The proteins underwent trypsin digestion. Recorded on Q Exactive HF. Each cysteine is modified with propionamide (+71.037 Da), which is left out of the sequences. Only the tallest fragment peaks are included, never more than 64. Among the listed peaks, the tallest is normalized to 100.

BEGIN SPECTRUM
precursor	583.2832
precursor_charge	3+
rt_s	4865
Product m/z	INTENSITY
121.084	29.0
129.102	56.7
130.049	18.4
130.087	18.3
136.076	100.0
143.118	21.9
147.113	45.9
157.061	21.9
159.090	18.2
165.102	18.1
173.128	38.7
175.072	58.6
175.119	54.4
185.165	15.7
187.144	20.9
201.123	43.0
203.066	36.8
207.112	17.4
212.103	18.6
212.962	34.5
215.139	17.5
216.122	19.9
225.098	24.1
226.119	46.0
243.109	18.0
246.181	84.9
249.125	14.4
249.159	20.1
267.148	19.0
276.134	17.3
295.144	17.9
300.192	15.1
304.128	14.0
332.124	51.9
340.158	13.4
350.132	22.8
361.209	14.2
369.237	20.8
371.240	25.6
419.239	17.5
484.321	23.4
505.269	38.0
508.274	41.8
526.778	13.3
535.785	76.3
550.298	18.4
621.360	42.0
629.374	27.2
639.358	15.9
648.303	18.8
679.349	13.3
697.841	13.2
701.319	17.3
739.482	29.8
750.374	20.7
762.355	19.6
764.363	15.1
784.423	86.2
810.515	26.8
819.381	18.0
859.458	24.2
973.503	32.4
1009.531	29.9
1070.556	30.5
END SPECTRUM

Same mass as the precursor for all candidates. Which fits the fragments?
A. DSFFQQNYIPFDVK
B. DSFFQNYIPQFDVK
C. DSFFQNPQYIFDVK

The answer is C, DSFFQNPQYIFDVK. Count the b and y ions that match: 6 for A, 8 for B and 10 for C.

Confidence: confident, 99%
Explained peaks:
| m/z | ion |
|---|---|
| 129.102 | y(1)-H2O |
| 130.087 | y(1)-NH3 |
| 136.076 | imm Y |
| 147.113 | y(1) |
| 175.072 | a(2) |
| 203.066 | b(2) |
| 246.181 | y(2) |
| 332.124 | b(3)-H2O |
| 340.158 | internal QNP |
| 350.132 | b(3) |
| 361.209 | y(3) |
| 505.269 | y(8)++ |
| 508.274 | y(4) |
| 621.360 | y(5) |
| 764.363 | internal PQYIFD |
| 784.423 | y(6) |
| 1009.531 | y(8) |